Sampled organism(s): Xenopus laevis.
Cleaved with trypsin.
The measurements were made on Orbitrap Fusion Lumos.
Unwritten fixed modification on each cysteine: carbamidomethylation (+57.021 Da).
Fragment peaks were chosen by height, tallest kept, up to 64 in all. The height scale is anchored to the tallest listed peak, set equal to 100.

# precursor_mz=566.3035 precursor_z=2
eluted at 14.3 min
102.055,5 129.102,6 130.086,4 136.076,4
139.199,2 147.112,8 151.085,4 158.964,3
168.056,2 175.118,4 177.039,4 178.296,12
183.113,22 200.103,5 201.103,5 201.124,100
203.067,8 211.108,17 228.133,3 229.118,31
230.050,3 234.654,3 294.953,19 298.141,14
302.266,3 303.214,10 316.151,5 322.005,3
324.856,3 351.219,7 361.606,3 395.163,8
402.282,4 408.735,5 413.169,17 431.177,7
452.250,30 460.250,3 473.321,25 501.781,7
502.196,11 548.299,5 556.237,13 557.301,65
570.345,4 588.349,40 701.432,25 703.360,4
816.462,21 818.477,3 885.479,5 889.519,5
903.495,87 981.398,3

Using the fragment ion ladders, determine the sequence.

Precursor record: m/z 566.3035 | charge 2+ | neutral mass 1130.592 Da.

y series (read from the C-terminus; start 19.018, water plus a proton):
y1 147.112: +128.094 = K
y2 303.214: +156.102 = R
y3 402.282: +99.068 = V
y4 473.321: +71.039 = A
y5 588.349: +115.028 = D
y6 701.432: +113.083 = L/I
y7 816.462: +115.030 = D
y8 903.495: +87.033 = S
End of the y ladder to MH+: 228.10 = a gap that may be D + L/I, or E + V, or M + P, or N + N (this step gives no order)

b series, read from the N-terminus, starting from a proton (1.007):
b2 229.118: +228.111 = a gap that may be D + L/I, or E + V, or M + P (this step gives no order)
b3 316.151: +87.033 = S
b4 431.177: +115.026 = D

Result: [gap 228.111]SDLDAVRK, incomplete where a mass is shown. Each L may be isoleucine.

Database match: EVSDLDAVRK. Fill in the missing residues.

228.111: EV, 228.111 by calculation
Whole peptide: calculated 1130.593 Da, measured 1130.592.

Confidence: 99%
Annotated peaks: 102.055 (a1) | 129.102 (y1-H2O) | 130.086 (y1-NH3) | 147.112 (y1) | 201.124 (a2) | 203.067 (SD internal) | 211.108 (b2-H2O) | 229.118 (b2) | 298.141 (b3-H2O) | 303.214 (y2) | 316.151 (b3) | 351.219 (y6^2) | 402.282 (y3) | 408.735 (y7^2) | 413.169 (b4-H2O) | 431.177 (b4) | 452.250 (y8^2) | 473.321 (y4) | 501.781 (y9^2) | 557.301 (prec-H2O^2) | 570.345 (y5-H2O) | 588.349 (y5) | 701.432 (y6) | 816.462 (y7) | 885.479 (y8-H2O) | 903.495 (y8)